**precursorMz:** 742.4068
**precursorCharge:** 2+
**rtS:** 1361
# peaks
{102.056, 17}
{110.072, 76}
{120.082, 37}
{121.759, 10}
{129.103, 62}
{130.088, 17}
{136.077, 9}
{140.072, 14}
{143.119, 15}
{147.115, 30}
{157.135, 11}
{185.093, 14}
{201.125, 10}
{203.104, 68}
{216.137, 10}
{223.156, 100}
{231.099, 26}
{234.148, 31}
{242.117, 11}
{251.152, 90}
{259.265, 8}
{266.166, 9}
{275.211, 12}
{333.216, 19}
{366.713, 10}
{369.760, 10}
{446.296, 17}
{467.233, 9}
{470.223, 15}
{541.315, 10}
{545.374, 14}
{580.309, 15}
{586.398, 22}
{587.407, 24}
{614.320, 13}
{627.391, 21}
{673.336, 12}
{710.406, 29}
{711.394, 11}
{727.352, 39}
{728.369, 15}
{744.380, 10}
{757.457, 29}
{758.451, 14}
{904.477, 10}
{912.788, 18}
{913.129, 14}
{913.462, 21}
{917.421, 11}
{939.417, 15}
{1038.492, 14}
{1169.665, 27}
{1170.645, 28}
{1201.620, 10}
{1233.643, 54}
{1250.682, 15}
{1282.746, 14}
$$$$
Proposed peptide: HISEIM[+15.9949]PDVLVSK, fairly confident
Modified residues: oxidation on M6
Elemental formula: C65H110N16O21S
Precursor error: +16.0 ppm
Explained intensity: 56%
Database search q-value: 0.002
From protein: Flavorubredoxin (SAMN02745219_01640, A0A1M6G5M6)
Cleavage: one end was not made by the enzyme
Order not shown by the fragments: H1-I2, S3-E4, P7-D8
Annotation:
147.115 y1 +K
234.148 y2 +S
333.216 y3 +V
446.296 y4 +L
545.374 y5 +V
757.457 y7 +PD
904.477 y8 +M[+15.9949]
1233.643 y11 +SEI
251.152 b2 +HI
467.233 b4 +SE
580.309 b5 +I
727.352 b6 +M[+15.9949]
939.417 b8 +PD
470.223 b8(2+)
1038.492 b9 +V
129.103 y1-H2O
130.088 y1-NH3
216.137 y2-H2O
223.156 a2
710.406 p-CH4SO(2+)
201.125 internal IS
102.056 imm(E)
110.072 imm(H)

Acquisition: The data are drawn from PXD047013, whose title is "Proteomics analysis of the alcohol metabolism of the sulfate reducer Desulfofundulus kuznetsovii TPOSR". The sample was sourced from Desulfofundulus sp. TPOSR. Cell pellets sonicated in Tris-HCl, reduced (DTT), denatured (urea), alkylated (acrylamide), protein aggregation capture on magnetic beads, trypsin digestion, C8 cleanup; nanoLC C18 50 min gradient, Orbitrap Exploris 480 MS/MS, label-free quantification. Recorded for this sample: strain: TPOSR (DSM 110707); genome: GCF_011393055.1; material: cells; treatment: methanol (20 mM) as electron donor; time: mid-exponential phase. Enzyme used for proteolysis: trypsin. Note that the data were acquired on Orbitrap Exploris 480 with HCD fragmentation.